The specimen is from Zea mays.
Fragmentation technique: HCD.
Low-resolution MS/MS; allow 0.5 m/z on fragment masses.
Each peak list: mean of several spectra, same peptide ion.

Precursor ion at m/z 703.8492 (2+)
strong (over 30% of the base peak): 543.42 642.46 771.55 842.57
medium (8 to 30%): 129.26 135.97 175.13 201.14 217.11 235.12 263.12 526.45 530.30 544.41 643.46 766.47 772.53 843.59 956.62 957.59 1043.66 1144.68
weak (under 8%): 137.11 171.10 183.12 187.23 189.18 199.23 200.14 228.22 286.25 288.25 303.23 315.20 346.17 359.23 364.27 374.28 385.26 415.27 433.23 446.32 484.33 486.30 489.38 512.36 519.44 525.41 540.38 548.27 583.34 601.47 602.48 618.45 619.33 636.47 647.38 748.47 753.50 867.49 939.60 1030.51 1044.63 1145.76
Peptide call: FDTSNAEVPSALR, probability 99%
Formula: C60H95N17O22
Intensity explained: 72%
Backbone bonds with an ion: 11 of 12
Order taken from the database: F1-D2
Matched peaks:
y1+	175.13
a2+	235.12
b2+	263.12
y2+	288.25
b3-H2O+	346.17
y3+	359.23
b3+	364.27
b4-H2O+	433.23
y4+	446.32
y5-H2O+	525.41
y5-NH3+	526.45
y5+	543.42
y5+ 13C	544.41
b5-NH3+	548.27
b6-H2O+	618.45
b6-NH3+	619.33
b6+	636.47
y6+	642.46
y6+ 13C	643.46
y7-H2O+	753.50
y7+	771.55
y7+ 13C	772.53
y8+	842.57
y8+ 13C	843.59
y9-NH3+	939.60
y9+	956.62
y9+ 13C	957.59
b10-H2O+	1030.51
y10+	1043.66
y10+ 13C	1044.63
y11+	1144.68
y11+ 13C	1145.76